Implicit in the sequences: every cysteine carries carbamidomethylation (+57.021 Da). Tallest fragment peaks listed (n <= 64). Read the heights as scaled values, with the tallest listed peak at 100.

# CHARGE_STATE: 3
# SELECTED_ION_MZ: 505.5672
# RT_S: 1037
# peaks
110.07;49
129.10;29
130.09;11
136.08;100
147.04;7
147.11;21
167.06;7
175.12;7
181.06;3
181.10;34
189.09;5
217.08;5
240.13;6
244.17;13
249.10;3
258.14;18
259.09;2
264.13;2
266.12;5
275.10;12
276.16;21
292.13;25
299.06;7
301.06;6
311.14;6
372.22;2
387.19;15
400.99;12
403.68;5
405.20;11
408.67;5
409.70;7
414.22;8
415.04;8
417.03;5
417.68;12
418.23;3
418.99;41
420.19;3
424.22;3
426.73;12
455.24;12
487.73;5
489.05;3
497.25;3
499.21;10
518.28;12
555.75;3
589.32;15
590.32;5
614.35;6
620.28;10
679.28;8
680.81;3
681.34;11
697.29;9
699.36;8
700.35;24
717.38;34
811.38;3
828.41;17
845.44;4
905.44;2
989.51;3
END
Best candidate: HQDSAASHYIEEK (0.99)
Modifications: none
Molecular formula: C64H95N19O24
Calculated mass: 1513.6797 Da
Explained intensity: 50%
Cleavages seen: 8 of 12
Source protein: Ferritin (100122197, A0A7M7R1Q0)
Position in protein: 167-179
Protein's organism: Nasonia vitripennis
Labelled peaks:
y1+ 147.11
y2+ 276.16
y3+ 405.20
y4+ 518.28
y5+ 681.34
y6++ 409.70
y7+ 905.44
b2+ 266.12
b7+ 697.29
b8++ 417.68
b9++ 499.21
b10++ 555.75
b11++ 620.28
y1-H2O+ 129.10
y1-NH3+ 130.09
y2-H2O+ 258.14
y3-H2O+ 387.19
y12-NH3++ 680.81
b2-NH3+ 249.10
b7-H2O+ 679.28
b8-H2O++ 408.67
int(EE) 259.09
int(HYI) 414.22
H immonium 110.07
Y immonium 136.08

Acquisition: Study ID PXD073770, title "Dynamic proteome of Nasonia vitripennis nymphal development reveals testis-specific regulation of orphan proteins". The material is from Nasonia vitripennis. Digestion was done with trypsin. Run on Q Exactive HF.